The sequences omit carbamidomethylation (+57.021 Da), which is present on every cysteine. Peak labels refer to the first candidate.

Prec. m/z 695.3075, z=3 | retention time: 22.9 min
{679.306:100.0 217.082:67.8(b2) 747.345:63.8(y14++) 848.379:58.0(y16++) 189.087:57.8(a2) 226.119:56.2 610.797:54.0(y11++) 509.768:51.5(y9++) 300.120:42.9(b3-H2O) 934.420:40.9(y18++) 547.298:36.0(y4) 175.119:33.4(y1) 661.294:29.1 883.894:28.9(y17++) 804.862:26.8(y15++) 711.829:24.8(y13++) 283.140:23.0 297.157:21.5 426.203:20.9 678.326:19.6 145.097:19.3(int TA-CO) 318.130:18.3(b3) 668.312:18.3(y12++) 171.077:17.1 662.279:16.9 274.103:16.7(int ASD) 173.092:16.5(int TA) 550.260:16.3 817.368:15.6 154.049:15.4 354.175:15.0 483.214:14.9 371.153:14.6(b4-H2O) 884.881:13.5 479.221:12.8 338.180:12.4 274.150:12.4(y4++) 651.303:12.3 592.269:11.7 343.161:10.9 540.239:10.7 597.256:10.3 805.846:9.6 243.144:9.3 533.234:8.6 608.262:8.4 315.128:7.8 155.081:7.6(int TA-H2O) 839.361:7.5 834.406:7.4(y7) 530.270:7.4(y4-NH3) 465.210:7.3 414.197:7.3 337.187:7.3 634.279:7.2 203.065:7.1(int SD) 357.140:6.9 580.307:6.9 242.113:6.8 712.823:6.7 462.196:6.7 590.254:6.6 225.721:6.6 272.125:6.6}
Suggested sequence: SETASDASDSDALATDSRER
Estimated confidence: firm, 99%
Alternative assignments: -
Modified residues: none
Chemical formula: C79H130N26O40
Precursor error: +3.3 ppm
Share of listed intensity explained: 55%
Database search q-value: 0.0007
Observed mass: 2082.901 Da
Specificity: one end was not made by the enzyme

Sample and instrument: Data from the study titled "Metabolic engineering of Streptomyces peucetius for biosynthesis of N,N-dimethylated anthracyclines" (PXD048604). Source organism: Streptomyces peucetius subsp. caesius. The digesting enzyme was trypsin. The instrument was Q Exactive HF, and the fragmentation method was HCD.